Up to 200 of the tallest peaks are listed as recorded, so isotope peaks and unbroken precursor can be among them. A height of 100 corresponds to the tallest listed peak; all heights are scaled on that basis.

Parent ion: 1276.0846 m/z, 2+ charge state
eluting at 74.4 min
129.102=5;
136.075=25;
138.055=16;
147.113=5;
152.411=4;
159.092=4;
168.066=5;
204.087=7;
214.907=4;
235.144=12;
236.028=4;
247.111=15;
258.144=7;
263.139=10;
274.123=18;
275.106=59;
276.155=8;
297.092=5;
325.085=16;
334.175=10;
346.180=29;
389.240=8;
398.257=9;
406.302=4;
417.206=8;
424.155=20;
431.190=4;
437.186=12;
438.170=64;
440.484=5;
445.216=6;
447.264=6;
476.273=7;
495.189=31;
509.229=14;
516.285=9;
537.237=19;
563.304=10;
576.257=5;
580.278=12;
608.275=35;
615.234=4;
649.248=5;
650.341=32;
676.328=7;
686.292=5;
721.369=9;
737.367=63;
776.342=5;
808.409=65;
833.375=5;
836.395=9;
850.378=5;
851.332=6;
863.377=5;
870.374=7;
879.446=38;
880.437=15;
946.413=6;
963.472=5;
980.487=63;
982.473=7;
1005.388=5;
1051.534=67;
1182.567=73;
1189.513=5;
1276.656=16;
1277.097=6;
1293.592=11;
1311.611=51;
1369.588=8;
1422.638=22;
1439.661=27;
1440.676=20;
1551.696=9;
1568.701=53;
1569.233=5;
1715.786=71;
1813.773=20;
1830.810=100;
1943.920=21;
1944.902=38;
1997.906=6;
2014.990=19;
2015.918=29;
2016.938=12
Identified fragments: none made
Putative peptide: no reliable match
Observed mass: 2550.155 Da

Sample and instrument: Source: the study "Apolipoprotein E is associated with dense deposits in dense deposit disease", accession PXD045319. Species sampled: Homo sapiens. The study compares the glomerular proteome of two forms of C3 glomerulopathy, dense deposit disease and C3 glomerulonephritis, to explain why deposits appear dense only in dense deposit disease. Glomeruli were laser-microdissected from kidney biopsies of patient cases and controls and analysed by label-free LC-MS/MS. The sample: material: laser-microdissected glomeruli (FFPE kidney biopsy). The digest was prepared with trypsin.